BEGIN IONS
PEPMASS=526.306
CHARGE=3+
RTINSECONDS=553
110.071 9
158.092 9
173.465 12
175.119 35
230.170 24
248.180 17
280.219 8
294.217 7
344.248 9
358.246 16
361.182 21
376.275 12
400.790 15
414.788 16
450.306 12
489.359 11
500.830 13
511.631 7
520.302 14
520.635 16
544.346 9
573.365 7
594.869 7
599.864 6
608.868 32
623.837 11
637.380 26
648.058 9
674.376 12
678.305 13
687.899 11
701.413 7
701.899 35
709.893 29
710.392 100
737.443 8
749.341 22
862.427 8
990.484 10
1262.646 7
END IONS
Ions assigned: 175.119 y1 +R, 361.182 y3 +GE, 678.305 y6 +TSE, 749.341 y7 +A, 862.427 y8 +L, 990.484 y9 +Q, 294.217 b1++ +[TMT6plex]-K[TMT6plex], 358.246 b2++ +Q, 414.788 b3++ +L, 450.306 b4++ +A, 500.830 b5++ +T, 544.346 b6++ +S, 608.868 b7++ +E, 637.380 b8++ +G, 701.899 b9++ +E, 158.092 y1-NH3, 599.864 b7-H2O++, 520.302 prec-H2O+++, 520.635 prec-NH3+++, 230.170 cleaved tag
Proposed peptides:
1. [TMT6plex]-K[TMT6plex]QLATSEGER, very strong
Modified residues: a TMT 6/10/11-plex tag on the N-terminus and a TMT 6/10/11-plex tag on K1 | Chemical formula: C61[13C]8H119N17[15N]2O22 | Calculated mass: 1575.8986 Da | Intensity explained: 53% | Bond coverage: 9 of 9 | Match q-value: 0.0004 | Stretches of unproven order: none

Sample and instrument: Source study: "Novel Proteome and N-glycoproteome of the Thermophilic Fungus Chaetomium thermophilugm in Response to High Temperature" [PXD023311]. Taxon: Thermochaetoides thermophila. Sample conditions: strain: CGMCC 3.17990; material: mycelium; medium: CCM medium; time: 3 days growth; temperature: 30, 50 and 55 °C mixed in one TMT set; fraction: 2. The protease here was trypsin. Acquisition details: instrument Q Exactive Plus, fragmentation HCD.